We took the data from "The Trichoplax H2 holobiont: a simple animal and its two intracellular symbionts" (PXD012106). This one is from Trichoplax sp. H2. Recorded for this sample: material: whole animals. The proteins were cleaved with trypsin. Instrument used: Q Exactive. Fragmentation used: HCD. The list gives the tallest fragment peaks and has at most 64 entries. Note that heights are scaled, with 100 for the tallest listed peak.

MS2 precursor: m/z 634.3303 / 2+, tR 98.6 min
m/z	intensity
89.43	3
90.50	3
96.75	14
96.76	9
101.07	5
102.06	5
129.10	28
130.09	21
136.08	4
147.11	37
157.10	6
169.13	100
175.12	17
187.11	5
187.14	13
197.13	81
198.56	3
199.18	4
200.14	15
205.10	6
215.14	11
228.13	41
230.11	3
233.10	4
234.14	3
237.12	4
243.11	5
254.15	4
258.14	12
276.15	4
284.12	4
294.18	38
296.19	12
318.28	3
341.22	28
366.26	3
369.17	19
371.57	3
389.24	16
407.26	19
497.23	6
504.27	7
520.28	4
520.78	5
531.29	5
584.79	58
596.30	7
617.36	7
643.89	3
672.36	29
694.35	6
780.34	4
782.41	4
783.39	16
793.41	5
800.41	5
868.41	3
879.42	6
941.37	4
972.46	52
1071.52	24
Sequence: VPVGDQPADIEK
Probability correct: 99%
Runners-up: nothing close
Molecular formula: C55H90N14O20; Monoisotopic mass: 1266.6456 Da; Precursor mass error: +0.4 ppm; Matched intensity: 65%; Bond coverage: 9 of 11; Precursor neutral mass: 1266.646 Da; Stretches of unproven order: G4-D5, P7-A8
Matched peaks:
89.43	3	?
90.50	3	?
96.75	14	?
96.76	9	?
101.07	5	imm(Q)
102.06	5	imm(E)
129.10	28	y1-H2O+
130.09	21	y1-NH3+
136.08	4	?
147.11	37	y1+
157.10	6	internal VG
169.13	100	a2+
175.12	17	?
187.11	5	?
187.14	13	?
197.13	81	b2+
198.56	3	?
199.18	4	?
200.14	15	?
205.10	6	?
215.14	11	?
228.13	41	?
230.11	3	?
233.10	4	?
234.14	3	?
237.12	4	?
243.11	5	?
254.15	4	internal PVG
258.14	12	y2-H2O+
276.15	4	y2+
284.12	4	internal PAD
294.18	38	?
296.19	12	b3+
318.28	3	?
341.22	28	?
366.26	3	?
369.17	19	internal PVGD
371.57	3	?
389.24	16	y3+
407.26	19	?
497.23	6	internal PVGDQ
504.27	7	y4+
520.28	4	?
520.78	5	?
531.29	5	?
584.79	58	y11++
596.30	7	b6+
617.36	7	?
643.89	3	?
672.36	29	y6+
694.35	6	?
780.34	4	?
782.41	4	y7-H2O+
783.39	16	y7-NH3+
793.41	5	?
800.41	5	y7+
868.41	3	?
879.42	6	b9+
941.37	4	?
972.46	52	y9+
1071.52	24	y10+